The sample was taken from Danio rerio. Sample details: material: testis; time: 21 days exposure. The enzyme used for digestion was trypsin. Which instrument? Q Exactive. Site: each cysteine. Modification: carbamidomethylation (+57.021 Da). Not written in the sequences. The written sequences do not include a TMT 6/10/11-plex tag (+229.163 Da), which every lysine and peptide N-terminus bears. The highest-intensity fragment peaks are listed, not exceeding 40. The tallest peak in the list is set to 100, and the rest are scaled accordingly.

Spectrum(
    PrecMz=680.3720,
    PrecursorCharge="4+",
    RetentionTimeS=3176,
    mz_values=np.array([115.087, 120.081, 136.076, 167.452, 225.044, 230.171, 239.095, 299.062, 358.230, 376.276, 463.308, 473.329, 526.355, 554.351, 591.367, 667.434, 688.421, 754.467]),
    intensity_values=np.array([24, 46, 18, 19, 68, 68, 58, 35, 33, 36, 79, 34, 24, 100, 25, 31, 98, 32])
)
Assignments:
- immonium F, 120.081
- cleaved tag, 230.171
- b2, 358.230
- y1, 376.276
- y2, 463.308
- a4, 526.355
- b4, 554.351
- y3, 591.367
- b5, 667.434
- y4, 688.421
- b6, 754.467
Best hit: GAPVISLGQCQTQIGGSFPQSK (90%)
Modified residues: only the fixed ones; Monoisotopic mass: 2717.4576 Da; Share of listed intensity explained: 69%; Cleavages seen: 8 of 21; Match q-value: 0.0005; Protein match: Pentraxin family member (apcs, A0A8M1Q134); Position in protein: 153-174; Taxon: Danio rerio